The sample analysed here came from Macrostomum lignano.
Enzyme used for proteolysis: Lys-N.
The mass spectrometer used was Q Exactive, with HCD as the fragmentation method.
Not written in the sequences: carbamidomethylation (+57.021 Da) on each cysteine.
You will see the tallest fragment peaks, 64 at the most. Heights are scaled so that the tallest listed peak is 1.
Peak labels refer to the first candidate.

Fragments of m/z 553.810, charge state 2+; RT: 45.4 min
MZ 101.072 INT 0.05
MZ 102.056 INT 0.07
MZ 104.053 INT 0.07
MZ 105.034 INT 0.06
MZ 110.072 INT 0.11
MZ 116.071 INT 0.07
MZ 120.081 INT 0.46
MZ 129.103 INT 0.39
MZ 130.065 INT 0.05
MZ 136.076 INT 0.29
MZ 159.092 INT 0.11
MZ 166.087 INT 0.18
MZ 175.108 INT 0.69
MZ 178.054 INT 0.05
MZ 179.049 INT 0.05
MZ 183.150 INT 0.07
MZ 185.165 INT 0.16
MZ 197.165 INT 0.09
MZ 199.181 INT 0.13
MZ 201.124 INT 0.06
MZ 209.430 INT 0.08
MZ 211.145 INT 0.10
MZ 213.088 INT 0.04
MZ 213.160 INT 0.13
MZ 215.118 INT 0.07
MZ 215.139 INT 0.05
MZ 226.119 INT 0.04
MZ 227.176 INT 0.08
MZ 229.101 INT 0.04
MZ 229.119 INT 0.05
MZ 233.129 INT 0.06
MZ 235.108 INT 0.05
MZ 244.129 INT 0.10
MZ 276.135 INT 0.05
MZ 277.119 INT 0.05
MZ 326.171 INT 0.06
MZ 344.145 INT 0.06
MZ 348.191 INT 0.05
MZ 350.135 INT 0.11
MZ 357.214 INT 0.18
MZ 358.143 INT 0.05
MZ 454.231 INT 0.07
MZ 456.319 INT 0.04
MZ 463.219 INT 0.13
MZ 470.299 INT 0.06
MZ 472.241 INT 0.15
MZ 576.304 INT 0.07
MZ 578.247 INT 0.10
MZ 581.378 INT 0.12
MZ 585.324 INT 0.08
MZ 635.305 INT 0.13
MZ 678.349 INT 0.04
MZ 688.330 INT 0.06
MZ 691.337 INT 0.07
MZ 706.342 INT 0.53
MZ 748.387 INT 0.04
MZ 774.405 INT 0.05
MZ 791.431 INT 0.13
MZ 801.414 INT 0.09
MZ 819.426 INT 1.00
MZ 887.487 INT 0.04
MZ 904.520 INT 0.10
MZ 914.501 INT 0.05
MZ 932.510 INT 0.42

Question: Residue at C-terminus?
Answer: G = glycine.

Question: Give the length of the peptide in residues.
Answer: Peptide length = 10 residues.

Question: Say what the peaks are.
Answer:
mz,ion
136.076,imm(Y)
175.108,y2
185.165,internal-LV-CO
199.181,internal-LL-CO
201.124,internal-DL-CO
213.160,internal-LV
226.119,b2-H2O
227.176,internal-LL
229.119,internal-DL
235.108,internal-YA
244.129,b2
344.145,internal-DLD
348.191,internal-YAL
350.135,internal-DYA
357.214,b3
454.231,b4-H2O
463.219,internal-LDYA
472.241,b4
635.305,b5
678.349,a6
688.330,b6-H2O
706.342,b6
791.431,a7
801.414,b7-H2O
819.426,b7
904.520,a8
914.501,b8-H2O
932.510,b8

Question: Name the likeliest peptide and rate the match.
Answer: KDLDYALLVG, 99%